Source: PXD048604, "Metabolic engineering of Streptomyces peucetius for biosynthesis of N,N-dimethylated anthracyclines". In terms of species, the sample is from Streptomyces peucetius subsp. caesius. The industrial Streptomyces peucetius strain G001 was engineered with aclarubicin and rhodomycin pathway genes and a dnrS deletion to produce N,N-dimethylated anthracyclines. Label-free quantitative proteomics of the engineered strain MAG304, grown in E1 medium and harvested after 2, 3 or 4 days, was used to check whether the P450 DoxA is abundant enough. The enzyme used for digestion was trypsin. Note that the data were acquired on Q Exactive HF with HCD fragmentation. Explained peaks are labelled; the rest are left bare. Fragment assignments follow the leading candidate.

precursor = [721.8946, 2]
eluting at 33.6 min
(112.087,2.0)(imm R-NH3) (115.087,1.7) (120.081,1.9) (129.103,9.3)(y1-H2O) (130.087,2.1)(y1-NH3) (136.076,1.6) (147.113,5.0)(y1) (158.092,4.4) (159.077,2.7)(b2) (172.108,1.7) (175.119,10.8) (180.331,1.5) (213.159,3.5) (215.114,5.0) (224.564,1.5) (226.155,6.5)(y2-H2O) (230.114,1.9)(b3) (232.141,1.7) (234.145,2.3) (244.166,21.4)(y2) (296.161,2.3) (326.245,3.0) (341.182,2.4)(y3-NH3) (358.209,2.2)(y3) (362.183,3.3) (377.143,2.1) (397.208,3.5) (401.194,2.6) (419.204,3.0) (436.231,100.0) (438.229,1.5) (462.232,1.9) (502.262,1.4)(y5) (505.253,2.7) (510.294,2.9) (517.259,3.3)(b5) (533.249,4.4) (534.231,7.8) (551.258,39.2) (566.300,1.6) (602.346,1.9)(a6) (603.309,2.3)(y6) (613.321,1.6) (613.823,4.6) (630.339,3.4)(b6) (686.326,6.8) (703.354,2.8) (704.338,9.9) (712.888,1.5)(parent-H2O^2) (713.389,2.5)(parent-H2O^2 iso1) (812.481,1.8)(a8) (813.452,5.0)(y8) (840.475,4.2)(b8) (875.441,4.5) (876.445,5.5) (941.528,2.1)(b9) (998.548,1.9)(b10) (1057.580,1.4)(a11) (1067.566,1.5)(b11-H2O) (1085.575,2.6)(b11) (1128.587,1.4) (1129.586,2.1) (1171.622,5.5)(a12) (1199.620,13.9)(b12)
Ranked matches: {"SAAMRIPITGSNPK": "very strong"}
Modified residues: none | Theoretical neutral mass: 1441.7711 Da | Precursor mass error: +2.4 ppm | Intensity explained: 30% | Bonds covered: 10 of 13 | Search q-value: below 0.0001 | Source protein: Glutamine synthetase (glnA, A0ABY6I4A8) | Taxon: Streptomyces peucetius | Neutral mass: 1441.775 Da | Residues the ladder does not order: S1-A2, M4-R5, P7-I8